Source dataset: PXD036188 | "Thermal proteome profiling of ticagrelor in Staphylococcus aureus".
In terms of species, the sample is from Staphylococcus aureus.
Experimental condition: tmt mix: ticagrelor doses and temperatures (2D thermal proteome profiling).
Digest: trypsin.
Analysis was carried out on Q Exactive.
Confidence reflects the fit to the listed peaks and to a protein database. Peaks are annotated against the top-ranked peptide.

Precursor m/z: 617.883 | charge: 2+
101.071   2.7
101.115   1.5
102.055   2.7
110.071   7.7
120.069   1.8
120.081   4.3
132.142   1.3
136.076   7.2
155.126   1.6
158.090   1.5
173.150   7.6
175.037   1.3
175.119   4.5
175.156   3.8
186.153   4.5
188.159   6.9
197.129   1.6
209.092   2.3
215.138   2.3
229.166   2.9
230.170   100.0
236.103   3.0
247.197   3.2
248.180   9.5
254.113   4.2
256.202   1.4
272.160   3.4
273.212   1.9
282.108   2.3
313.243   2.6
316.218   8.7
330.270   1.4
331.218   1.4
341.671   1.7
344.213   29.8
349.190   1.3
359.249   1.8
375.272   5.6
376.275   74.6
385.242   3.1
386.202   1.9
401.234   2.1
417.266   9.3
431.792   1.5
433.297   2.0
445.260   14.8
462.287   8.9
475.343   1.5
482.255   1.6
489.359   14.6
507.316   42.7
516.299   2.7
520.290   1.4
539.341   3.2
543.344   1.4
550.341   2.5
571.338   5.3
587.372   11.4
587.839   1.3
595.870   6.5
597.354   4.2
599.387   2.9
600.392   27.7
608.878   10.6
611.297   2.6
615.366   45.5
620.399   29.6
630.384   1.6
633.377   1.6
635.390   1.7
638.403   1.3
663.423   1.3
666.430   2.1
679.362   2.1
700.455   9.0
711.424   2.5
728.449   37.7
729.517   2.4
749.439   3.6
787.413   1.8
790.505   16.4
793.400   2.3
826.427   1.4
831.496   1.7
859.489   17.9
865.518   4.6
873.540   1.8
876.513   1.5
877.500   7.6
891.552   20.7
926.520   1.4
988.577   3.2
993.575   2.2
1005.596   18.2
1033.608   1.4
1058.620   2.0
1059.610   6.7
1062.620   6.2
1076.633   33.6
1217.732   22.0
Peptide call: unassigned